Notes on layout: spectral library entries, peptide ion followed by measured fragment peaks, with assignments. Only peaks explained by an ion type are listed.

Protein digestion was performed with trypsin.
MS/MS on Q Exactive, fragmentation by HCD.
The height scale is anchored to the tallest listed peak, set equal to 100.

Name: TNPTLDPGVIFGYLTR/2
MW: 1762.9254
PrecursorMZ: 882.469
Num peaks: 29
171.113 7 internal PT-CO
175.119 4 y1+
181.097 7 internal PT-H2O
199.108 13 internal PT
216.098 18 b2+
294.181 9 internal PTL-H2O
312.192 4 internal PTL
389.251 3 y3+
396.188 12 b4-H2O+
397.171 4 b4-NH3+
414.198 5 b4+
427.219 62 internal PTLD
509.273 7 b5-H2O+
561.819 7 y10++
609.337 5 y5+
625.285 3 b6-NH3+
642.309 4 b6+
756.405 10 y6+
765.919 3 y14-H2O++
774.925 29 y14++
869.488 15 y7+
895.446 4 b9+
968.563 3 y8+
1025.579 5 y9+
1122.631 100 y10+
1237.658 31 y11+
1350.742 10 y12+
1451.789 4 y13+
1548.841 7 y14+
Estimated probability: 99%

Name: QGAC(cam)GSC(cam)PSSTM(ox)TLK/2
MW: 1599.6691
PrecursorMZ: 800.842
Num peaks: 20
129.102 16 y1-H2O+
133.043 12 imm(C(cam))
147.112 20 y1+
186.087 13 b2+
240.098 13 b3-NH3+
257.125 34 b3+
400.127 14 b4-NH3+
457.145 18 b5-NH3+
543.199 17 b6-H2O+
544.185 15 b6-NH3+
672.784 14 y12++
768.838 18 parent-CH4SO++
783.380 72 y7+
791.836 97 parent-H2O++
816.448 31 y8-CH4SO+
880.445 100 y8+
1040.472 30 y9+
1127.503 14 y10+
1184.538 29 y11+
1344.554 14 y12+
Estimated probability: 98%

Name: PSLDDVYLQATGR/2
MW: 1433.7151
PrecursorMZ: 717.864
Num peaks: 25
101.071 17 imm(Q)
136.076 70 imm(Y)
157.097 33 a2+
167.081 29 b2-H2O+
173.128 16 internal SL-CO
175.119 37 y1+
185.092 66 b2+
201.123 22 internal SL
230.114 28 internal ATG
280.165 23 b3-H2O+
298.176 16 b3+
333.188 14 y3+
344.145 17 internal LDD
404.225 30 y4+
413.203 38 b4+
510.219 15 b5-H2O+
528.231 45 b5+
532.285 37 y5+
645.369 42 y6+
808.431 100 y7+
907.499 40 y8+
1022.528 37 y9+
1137.553 51 y10+
1250.638 39 y11+
1337.669 38 y12+
Estimated probability: 99%